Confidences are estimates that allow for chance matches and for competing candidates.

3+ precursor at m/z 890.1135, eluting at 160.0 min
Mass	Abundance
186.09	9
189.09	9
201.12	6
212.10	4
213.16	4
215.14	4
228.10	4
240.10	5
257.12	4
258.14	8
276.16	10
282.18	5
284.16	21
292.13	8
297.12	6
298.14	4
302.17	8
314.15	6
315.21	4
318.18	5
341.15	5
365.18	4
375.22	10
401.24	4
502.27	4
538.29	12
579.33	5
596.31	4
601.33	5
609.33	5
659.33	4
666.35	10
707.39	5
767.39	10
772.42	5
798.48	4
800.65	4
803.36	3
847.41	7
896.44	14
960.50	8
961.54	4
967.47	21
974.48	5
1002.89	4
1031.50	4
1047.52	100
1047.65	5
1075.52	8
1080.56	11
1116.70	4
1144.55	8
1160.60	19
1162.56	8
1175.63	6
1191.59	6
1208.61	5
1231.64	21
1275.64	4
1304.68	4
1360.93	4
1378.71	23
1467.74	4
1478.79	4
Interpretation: STGGSTDKLIDSIGQQLAETGAYVEK, probability 99%
Chemical formula: C113H186N30O44 | Precursor error: -2.0 ppm | Explained intensity: 35% | Cleavages seen: 16 of 25 | Species: Chlorobaculum tepidum
Peak assignments:
189.09  b2
228.10  b3-H2O
258.14  y2-H2O
276.16  y2
292.13  int GAY
314.15  int GQQ
375.22  y3
538.29  y4
609.33  y5
666.35  y6
767.39  y7
847.41  b9
896.44  y8
960.50  b10
967.47  y9
1075.52  b11
1080.56  y10
1144.55  b12-H2O
1162.56  b12
1191.59  y11-NH3
1208.61  y11
1275.64  b13
Probably co-isolated: TSIVFALPNEQGSLFR [z=2] - b3 302.17, b4 401.24, y5 579.33, y6 707.39, y9 1047.52, y10 1160.60, y11 1231.64, y12 1378.71

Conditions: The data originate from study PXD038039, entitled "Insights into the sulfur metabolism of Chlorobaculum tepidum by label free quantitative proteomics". organism=Chlorobaculum tepidum TLS. The sample: material: whole cell lysate; time: 40 hours post incubation. The proteins had been digested by trypsin. Precursor fragmentation: HCD.